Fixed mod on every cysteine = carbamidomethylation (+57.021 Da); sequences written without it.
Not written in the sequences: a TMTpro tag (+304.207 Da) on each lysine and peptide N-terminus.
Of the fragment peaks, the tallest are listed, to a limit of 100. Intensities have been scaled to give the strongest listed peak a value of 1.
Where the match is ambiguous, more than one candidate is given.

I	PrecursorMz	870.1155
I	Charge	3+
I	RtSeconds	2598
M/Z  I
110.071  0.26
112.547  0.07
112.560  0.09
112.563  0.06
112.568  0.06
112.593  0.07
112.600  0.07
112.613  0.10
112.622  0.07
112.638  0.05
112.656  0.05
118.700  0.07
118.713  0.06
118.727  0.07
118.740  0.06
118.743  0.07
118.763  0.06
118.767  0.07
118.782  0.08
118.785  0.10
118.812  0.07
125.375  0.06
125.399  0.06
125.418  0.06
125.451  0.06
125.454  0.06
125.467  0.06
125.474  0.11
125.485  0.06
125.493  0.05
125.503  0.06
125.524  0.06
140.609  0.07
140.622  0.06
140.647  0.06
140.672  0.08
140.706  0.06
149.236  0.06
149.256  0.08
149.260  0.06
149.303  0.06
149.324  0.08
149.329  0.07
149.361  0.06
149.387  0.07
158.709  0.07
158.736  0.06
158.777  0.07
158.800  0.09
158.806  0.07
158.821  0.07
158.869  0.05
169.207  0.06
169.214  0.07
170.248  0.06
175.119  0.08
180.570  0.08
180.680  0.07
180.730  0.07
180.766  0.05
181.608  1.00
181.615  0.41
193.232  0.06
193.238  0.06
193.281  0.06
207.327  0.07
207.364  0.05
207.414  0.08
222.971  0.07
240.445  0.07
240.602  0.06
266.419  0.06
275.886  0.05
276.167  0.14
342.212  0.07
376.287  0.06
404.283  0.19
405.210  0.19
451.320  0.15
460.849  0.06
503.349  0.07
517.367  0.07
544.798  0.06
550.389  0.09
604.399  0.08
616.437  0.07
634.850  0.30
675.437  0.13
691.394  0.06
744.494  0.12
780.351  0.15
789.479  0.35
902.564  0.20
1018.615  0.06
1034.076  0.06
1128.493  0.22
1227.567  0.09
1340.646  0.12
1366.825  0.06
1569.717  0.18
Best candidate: VLSANLHGGDLVANYPYDETR - very strong
Modified residues: only the fixed ones
Chemical formula: C109[13C]7H179N29[15N]2O37
Intensity explained: 29%
Protein's organism: Homo sapiens
Neutral mass: 2607.325 Da
Specificity: one end was not made by the enzyme
Residues whose order the peaks leave open: G8-D10, A13-Y15, P16-D18
Peak assignments:
175.12: y1
276.17: y2
405.21: y3
780.35: y6
1128.49: y9
1227.57: y10
1340.65: y11
1569.72: y14
404.28: b1
517.37: b2
604.40: b3
675.44: b4
789.48: b5
902.56: b6
634.85: b10++
691.39: b11++
376.29: a1
110.07: imm(H)

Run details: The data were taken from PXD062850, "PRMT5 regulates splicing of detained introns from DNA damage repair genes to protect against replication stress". Organism: Homo sapiens. Sample details: material: Merkel cell carcinoma cells. The digestion used trypsin. These are HCD spectra acquired on Orbitrap Eclipse.